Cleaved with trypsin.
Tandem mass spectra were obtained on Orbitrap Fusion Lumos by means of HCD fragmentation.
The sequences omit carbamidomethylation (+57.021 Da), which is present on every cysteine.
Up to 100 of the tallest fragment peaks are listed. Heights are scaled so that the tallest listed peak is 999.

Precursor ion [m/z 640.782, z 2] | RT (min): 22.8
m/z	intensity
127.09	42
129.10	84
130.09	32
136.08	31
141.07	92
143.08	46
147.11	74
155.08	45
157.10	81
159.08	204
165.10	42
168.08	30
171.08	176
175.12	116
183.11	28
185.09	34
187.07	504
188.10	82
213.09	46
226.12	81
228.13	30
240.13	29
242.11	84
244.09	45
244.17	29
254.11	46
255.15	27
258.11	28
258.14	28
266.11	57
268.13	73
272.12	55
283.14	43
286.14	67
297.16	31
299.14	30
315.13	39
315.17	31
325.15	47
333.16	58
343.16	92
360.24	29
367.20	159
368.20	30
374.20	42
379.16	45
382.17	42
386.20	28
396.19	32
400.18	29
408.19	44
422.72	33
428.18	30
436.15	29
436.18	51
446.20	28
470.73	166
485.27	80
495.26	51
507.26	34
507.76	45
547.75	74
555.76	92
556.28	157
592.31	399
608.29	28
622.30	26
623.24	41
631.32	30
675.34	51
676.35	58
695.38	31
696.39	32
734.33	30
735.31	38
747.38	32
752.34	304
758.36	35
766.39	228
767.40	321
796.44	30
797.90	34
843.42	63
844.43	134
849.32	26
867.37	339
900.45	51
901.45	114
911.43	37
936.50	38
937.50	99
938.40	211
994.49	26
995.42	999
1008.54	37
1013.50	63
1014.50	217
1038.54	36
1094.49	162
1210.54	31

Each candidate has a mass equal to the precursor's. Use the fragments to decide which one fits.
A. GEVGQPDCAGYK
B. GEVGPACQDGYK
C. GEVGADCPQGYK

The answer is GEVGADCPQGYK, option C. The number of matched b and y ions is 9 for A, 9 for B and 13 for C.

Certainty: 0.99
Labelled peaks: 129.10 y1-H2O, 130.09 y1-NH3, 136.08 immonium Y, 147.11 y1, 157.10 int. VG, 159.08 a2, 187.07 b2, 226.12 int. PQ, 228.13 int. VGA, 244.09 int. GAD, 258.14 a3, 268.13 b3-H2O, 283.14 int. PQG, 286.14 b3, 315.17 a4, 325.15 b4-H2O, 343.16 b4, 367.20 y3, 396.19 b5-H2O, 446.20 int. PQGY, 495.26 y4, 547.75 y10++, 592.31 y5, 735.31 y6-NH3, 752.34 y6, 867.37 y7, 938.40 y8, 995.42 y9, 1094.49 y10